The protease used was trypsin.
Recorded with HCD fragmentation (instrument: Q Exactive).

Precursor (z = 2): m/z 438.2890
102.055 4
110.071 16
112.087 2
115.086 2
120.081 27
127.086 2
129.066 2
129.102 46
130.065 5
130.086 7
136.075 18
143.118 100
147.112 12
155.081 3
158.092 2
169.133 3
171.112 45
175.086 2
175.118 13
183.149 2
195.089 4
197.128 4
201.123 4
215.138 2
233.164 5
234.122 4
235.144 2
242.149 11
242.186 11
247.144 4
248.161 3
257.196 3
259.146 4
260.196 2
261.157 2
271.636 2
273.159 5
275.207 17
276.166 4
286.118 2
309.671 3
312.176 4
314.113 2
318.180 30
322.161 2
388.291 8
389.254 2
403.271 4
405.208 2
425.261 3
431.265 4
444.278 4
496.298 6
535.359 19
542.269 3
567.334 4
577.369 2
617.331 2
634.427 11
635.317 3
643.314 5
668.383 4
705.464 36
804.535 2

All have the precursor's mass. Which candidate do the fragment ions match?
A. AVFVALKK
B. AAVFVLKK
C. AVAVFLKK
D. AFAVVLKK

The answer is C, AVAVFLKK. Tally of matched b and y ions: 7 for A, 6 for B, 9 for C and 4 for D.

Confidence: high, 99%
What each peak is:
| m/z | ion |
|---|---|
| 120.081 | imm(F) |
| 129.102 | y1-18 |
| 130.086 | y1-17 |
| 143.118 | a2 |
| 147.112 | y1 |
| 171.112 | b2 |
| 233.164 | int. FL-28 |
| 242.149 | b3 |
| 242.186 | int. LK |
| 247.144 | int. VF |
| 257.196 | y2-18 |
| 261.157 | int. FL |
| 275.207 | y2 |
| 318.180 | int. AVF |
| 388.291 | y3 |
| 389.254 | int. FLK |
| 431.265 | int. AVFL |
| 535.359 | y4 |
| 634.427 | y5 |
| 705.464 | y6 |
| 804.535 | y7 |